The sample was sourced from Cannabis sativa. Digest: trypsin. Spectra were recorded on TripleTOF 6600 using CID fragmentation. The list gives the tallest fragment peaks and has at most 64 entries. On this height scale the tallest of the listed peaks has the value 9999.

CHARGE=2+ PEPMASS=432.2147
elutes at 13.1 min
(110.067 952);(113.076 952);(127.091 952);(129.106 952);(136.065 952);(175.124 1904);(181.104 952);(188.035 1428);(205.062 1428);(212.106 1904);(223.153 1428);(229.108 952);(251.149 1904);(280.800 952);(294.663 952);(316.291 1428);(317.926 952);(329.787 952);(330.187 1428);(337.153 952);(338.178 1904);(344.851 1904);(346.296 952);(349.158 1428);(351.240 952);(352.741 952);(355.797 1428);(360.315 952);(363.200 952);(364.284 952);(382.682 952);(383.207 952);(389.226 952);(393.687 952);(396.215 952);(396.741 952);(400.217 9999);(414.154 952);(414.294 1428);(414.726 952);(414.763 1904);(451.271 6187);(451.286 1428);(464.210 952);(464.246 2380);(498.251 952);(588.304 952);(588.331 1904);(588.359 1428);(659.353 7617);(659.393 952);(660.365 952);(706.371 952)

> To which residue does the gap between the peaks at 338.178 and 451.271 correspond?
For a gap of 113.093, the match is leucine or isoleucine (L/I), with residue mass 113.084.

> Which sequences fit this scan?
1. GM(+15.99)AHLYR (0.99)

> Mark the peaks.
400.22 is p-CH4SO²⁺; 659.35 is y5; 451.27 is y3; 175.12 is y1; 212.11 is b3-CH4SO; 338.18 is y2; 588.33 is y4; 205.06 is b2; 330.19 is y5²⁺; 349.16 is b4-CH4SO; 294.66 is y4²⁺; 660.37 is y5 13C

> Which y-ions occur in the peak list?
y1, y2, y3, y4 and y5.

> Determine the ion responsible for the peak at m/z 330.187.
Assignment for m/z 330.187: y5²⁺, i.e. the last 5 residues (AHLYR), charge 2+.

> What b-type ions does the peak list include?
b2.

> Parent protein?
Beta-fructofuranosidase (LOC115699684, A0A803QKE4), residues 213 to 219 (not unique: other genes encoding it, 4).